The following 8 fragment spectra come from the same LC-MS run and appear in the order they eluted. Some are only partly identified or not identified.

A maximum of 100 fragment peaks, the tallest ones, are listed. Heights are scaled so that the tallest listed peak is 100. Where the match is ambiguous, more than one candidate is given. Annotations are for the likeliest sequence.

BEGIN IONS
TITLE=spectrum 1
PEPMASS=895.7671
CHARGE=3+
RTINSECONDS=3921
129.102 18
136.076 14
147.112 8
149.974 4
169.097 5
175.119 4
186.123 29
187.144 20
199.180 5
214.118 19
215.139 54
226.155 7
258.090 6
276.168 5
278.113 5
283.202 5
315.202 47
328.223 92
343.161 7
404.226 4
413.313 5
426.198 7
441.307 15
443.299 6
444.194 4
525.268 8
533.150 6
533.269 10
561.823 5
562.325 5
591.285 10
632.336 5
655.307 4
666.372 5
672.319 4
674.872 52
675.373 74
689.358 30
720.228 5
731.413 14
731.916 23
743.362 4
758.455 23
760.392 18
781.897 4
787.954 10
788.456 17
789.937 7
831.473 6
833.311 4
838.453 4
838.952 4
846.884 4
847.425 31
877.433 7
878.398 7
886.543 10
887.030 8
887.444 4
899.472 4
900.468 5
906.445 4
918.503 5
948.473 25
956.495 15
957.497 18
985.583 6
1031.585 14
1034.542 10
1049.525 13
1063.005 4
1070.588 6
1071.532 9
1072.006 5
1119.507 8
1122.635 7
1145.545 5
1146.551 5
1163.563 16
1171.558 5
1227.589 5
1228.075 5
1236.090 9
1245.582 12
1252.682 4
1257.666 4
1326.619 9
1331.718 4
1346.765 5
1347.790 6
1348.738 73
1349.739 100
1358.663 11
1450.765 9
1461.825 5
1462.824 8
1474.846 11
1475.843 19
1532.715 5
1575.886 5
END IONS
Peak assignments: 136.076 Imm-Y, 175.119 y1, 186.123 a2, 214.118 b2, 276.168 y2, 343.161 b3, 404.226 y3, 426.198 b4-H2O, 525.268 y10^2+, 533.269 y4, 632.336 y5, 655.307 y12-NH3^2+, 672.319 b6, 689.358 y6, 743.362 b7, 760.392 y7, 847.425 y8, 948.473 y9, 1049.525 y10, 1063.005 y20-NH3^2+, 1145.545 y11-H2O, 1146.551 y11-NH3, 1163.563 y11, 1171.558 y22^2+, 1236.090 y23^2+, 1245.582 b12, 1326.619 y12, 1358.663 b13
Best hit: NVETVEAMKDAGIYNTTSAGVEQTR isolated at M+1 (confidence 0.99)

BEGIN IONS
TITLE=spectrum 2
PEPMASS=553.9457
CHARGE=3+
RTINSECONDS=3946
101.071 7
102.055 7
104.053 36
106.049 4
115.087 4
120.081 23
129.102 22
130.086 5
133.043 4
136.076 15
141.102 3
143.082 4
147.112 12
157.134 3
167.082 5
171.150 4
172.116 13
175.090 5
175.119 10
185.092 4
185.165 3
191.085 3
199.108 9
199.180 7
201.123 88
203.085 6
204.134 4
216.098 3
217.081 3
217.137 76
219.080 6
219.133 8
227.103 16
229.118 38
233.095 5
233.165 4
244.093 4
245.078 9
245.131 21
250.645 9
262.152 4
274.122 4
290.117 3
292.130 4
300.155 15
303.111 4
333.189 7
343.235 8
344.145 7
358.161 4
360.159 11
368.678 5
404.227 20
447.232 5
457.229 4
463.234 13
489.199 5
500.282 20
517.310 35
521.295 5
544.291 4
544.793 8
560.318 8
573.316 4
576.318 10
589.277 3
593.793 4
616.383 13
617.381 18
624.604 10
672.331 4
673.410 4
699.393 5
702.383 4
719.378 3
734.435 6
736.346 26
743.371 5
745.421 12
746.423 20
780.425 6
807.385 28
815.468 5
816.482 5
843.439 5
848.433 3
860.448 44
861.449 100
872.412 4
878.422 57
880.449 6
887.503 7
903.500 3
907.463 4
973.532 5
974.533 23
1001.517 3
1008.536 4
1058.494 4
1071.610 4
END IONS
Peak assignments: 102.055 a1, 104.053 Imm-M, 175.119 y1, 233.095 a2, 250.645 y4^2+, 500.282 y4, 593.793 y10^2+, 672.331 y6, 743.371 y7, 872.412 y8, 1058.494 y9
Best hit: EMLVKWEAGDPEVR isolated at M+1 (confidence 0.65) / another sequence or form (confidence 0.35)

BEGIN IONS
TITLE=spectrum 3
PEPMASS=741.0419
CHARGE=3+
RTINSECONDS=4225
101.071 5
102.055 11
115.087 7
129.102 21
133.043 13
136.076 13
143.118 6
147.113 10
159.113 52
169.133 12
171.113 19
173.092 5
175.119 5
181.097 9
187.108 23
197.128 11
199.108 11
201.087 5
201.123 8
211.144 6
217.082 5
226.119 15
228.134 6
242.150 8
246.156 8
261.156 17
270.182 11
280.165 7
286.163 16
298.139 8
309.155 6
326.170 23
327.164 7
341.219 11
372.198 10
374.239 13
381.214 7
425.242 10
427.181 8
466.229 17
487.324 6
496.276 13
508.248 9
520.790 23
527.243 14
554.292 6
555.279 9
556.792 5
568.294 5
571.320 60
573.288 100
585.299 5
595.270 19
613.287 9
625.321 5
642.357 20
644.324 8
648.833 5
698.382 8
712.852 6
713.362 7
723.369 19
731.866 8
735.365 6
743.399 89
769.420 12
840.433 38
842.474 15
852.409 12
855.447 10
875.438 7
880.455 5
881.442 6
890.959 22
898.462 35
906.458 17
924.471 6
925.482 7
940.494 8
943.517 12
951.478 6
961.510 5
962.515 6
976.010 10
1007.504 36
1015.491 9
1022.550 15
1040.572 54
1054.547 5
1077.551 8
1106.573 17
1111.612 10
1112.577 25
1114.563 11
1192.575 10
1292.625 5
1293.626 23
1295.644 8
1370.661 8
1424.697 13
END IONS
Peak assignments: 101.071 Imm-Q, 102.055 Imm-E, 129.102 y1-H2O, 133.043 Imm-C(cam), 136.076 Imm-Y, 147.113 y1, 242.150 b2, 372.198 y7^2+, 508.248 b9^2+, 648.833 b12-H2O^2+, 743.399 y7, 906.458 y8, 1007.504 y9, 1015.491 b9, 1106.573 y10, 1114.563 b10
Best hit: LQKGEEGLC[Carbamidomethyl]VVTYPDALAEK isolated at M+1 (confidence 0.90)

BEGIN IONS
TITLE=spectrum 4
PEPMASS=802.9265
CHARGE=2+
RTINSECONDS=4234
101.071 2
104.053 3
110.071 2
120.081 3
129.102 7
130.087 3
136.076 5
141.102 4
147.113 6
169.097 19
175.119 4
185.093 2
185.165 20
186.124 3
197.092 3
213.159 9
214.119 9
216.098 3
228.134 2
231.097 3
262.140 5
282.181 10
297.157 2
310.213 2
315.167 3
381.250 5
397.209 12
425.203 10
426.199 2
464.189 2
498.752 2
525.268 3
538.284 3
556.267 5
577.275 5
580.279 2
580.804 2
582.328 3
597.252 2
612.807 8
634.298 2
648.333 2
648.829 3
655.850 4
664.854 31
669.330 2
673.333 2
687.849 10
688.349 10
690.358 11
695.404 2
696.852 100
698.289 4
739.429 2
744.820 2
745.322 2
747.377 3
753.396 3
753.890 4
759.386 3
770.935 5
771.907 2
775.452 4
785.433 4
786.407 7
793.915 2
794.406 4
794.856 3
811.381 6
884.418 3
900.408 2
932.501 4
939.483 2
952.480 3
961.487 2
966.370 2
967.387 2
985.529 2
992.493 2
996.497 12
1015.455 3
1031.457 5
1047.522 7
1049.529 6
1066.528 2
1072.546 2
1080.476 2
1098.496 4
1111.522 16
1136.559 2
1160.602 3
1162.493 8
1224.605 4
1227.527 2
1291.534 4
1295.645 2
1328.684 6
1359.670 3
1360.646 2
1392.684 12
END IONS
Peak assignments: 104.053 Imm-M, 141.102 int. PA-CO, 169.097 int. PA, 175.119 y1, 185.165 a2, 186.124 int. GK, 213.159 b2, 282.181 int. IPA, 310.213 b3, 381.250 b4, 397.209 int. PALN[Deamidated], 498.752 y9^2+, 556.267 y10^2+, 580.804 y11-CH4SO^2+, 582.328 int. PALN[Deamidated]GK, 597.252 y5, 612.807 y11^2+, 634.298 y6-CH4SO, 648.333 y12^2+, 648.829 y12^2+ iso1, 664.854 y13-CH4SO^2+, 687.849 y13-H2O^2+, 688.349 y13-H2O^2+ iso1, 696.852 y13^2+, 747.377 y7-CH4SO, 753.396 y14^2+, 770.935 precursor-CH4SO^2+, 811.381 y7, 932.501 y9-CH4SO, 939.483 y8, 996.497 y9, 1047.522 y10-CH4SO, 1111.522 y10, 1160.602 y11-CH4SO, 1224.605 y11, 1295.645 y12
Best hit: VIPALN[Deamidated]GKLTGMSM[Oxidation]R (confidence 0.55) / VIPALN[Deamidated]GKLTGM[Oxidation]SMR (confidence 0.45)

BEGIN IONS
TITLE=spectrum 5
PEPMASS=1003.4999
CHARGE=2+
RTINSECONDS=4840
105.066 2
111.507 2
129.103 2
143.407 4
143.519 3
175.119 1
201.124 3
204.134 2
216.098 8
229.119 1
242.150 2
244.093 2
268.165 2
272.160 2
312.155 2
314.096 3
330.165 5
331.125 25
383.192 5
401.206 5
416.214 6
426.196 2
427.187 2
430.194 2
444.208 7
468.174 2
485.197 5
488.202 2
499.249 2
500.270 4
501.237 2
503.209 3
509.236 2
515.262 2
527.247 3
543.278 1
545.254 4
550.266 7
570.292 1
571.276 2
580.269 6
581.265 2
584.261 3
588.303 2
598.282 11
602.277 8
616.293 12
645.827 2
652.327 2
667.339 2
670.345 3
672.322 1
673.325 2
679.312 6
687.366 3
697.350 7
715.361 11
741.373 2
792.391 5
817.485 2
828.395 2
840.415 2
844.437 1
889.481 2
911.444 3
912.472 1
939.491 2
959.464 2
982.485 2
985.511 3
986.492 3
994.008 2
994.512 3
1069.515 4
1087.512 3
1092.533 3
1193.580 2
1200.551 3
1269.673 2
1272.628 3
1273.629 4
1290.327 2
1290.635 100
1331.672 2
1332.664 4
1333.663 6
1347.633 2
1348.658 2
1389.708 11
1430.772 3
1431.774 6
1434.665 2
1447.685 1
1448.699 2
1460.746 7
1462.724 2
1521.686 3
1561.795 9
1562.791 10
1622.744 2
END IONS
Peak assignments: 129.103 y1-H2O, 201.124 int. DI-CO, 204.134 y2, 216.098 b2, 229.119 int. DI, 244.093 int. QD, 268.165 int. AVP, 272.160 int. TAV, 312.155 int. DIT-H2O, 314.096 b3-NH3, 330.165 int. DIT, 331.125 b3, 401.206 int. DITA, 416.214 a4, 426.196 b4-H2O, 427.187 b4-NH3, 444.208 b4, 499.249 int. PTSNV, 527.247 b5-H2O, 545.254 b5, 550.266 y5, 598.282 b6-H2O, 616.293 b6, 645.827 y12^2+, 679.312 y6, 687.366 a7, 697.350 b7-H2O, 715.361 b7, 792.391 y7, 982.485 b10-H2O, 1092.533 y10, 1193.580 y11, 1272.628 y12-H2O, 1273.629 y12-H2O iso1, 1290.635 y12, 1389.708 y13, 1460.746 y14, 1561.795 y15, 1562.791 y15 iso1
Best hit: SQDITAVPTSNVLESMQGK isolated at M+1 (confidence 0.99)

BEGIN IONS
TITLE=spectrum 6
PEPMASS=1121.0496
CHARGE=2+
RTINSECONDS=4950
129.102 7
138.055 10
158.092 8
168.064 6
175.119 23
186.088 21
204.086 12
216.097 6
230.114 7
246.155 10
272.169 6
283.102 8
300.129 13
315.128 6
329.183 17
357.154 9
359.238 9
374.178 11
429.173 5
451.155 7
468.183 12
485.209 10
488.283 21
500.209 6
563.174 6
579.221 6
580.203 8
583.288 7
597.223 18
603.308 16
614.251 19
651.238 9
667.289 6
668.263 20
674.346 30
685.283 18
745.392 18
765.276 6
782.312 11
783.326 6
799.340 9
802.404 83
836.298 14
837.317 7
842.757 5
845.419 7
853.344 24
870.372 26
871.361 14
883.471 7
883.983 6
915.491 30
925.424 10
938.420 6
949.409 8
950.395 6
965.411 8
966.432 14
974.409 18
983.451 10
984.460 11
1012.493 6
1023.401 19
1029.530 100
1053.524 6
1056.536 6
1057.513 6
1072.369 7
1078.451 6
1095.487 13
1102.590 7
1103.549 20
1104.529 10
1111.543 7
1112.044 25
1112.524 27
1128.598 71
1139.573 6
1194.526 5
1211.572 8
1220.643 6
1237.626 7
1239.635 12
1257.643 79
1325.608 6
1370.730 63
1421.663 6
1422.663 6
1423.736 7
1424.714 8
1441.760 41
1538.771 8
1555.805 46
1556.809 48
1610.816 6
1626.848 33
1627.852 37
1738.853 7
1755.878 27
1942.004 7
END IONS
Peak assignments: 158.092 a2, 175.119 y1, 186.088 b2, 246.155 y2, 283.102 b3-NH3, 300.129 b3, 315.128 int. GQE, 357.154 b4, 359.238 y3, 429.173 int. NGQE, 468.183 b5-NH3, 485.209 b5, 488.283 y4, 597.223 b6-NH3, 603.308 y5, 614.251 b6, 667.289 b7-H2O, 668.263 b7-NH3, 674.346 y6, 685.283 b7, 745.392 y7, 782.312 b8-NH3, 799.340 b8, 802.404 y8, 853.344 b9-NH3, 870.372 b9, 915.491 y9, 966.432 b10-NH3, 983.451 b10, 984.460 b10 iso1, 1012.493 y10-NH3, 1029.530 y10, 1095.487 b11-NH3, 1111.543 precursor-H2O^2+, 1112.044 precursor-NH3^2+, 1128.598 y11, 1194.526 b12-NH3, 1211.572 b12, 1239.635 y12-H2O, 1257.643 y12, 1325.608 b13, 1370.730 y13, 1421.663 b14-NH3, 1422.663 b14-NH3 iso1, 1423.736 y14-H2O, 1424.714 y14-NH3, 1441.760 y14, 1538.771 y15-NH3, 1555.805 y15, 1556.809 y15 iso1, 1626.848 y16, 1627.852 y16 iso1, 1738.853 y17-NH3, 1755.878 y17
Best hit: NANGQEANALEVNLGAADELAR isolated at M+1 (confidence 0.99)

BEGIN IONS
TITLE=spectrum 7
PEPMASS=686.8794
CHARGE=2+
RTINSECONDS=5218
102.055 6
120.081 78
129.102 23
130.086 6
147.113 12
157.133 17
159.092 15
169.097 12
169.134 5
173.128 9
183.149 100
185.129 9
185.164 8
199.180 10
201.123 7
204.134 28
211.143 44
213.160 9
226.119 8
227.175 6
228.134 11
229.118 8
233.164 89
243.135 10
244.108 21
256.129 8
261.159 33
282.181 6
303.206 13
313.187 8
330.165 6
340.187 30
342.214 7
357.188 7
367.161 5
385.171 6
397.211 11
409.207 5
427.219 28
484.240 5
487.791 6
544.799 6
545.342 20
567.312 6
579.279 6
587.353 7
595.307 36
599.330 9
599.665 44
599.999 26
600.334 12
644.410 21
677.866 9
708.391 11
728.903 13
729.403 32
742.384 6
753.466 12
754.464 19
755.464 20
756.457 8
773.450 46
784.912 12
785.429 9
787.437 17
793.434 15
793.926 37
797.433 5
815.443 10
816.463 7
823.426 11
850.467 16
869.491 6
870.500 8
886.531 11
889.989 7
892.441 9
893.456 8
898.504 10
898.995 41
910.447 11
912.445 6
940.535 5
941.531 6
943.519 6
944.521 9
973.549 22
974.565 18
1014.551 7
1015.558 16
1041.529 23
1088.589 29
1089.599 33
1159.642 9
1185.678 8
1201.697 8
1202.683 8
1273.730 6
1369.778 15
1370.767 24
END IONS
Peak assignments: 102.055 Imm-E, 129.102 y1-H2O, 130.086 y1-NH3, 147.113 y1, 159.092 Imm-W, 204.134 y2, 244.108 b2, 357.188 b3, 587.353 y6, 943.519 y9, 944.521 y9 iso1, 1014.551 y10, 1015.558 y10 iso1
Best hit: WGIAQEVLQAAGK isolated at M+2 (confidence 0.55) / another sequence or form (confidence 0.45)

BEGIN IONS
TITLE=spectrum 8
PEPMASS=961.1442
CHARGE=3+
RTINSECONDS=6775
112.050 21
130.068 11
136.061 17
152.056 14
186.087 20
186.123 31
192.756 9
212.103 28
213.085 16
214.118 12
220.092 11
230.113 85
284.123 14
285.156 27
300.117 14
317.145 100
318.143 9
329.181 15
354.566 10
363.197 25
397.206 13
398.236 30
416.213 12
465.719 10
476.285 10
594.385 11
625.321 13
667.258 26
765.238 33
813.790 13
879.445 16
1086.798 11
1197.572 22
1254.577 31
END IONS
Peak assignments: 186.087 b2, 214.118 int. GVG, 285.156 b3, 329.181 int. ITGG, 363.197 y3, 398.236 b4, 476.285 y4, 879.445 y8, 1197.572 y11, 1254.577 y12
Best hit: ANVIITGGAEAAVSESGVGGFNSMNALSTR isolated at M+1 (confidence 0.90)

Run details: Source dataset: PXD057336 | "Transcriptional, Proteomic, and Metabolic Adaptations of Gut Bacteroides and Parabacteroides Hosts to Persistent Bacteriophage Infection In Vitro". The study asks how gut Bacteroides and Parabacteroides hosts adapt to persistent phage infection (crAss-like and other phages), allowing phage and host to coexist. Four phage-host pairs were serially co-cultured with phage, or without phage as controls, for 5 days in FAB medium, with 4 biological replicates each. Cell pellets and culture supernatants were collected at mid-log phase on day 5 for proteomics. The protease here was trypsin. Which instrument and fragmentation? Orbitrap Exploris 480 and HCD.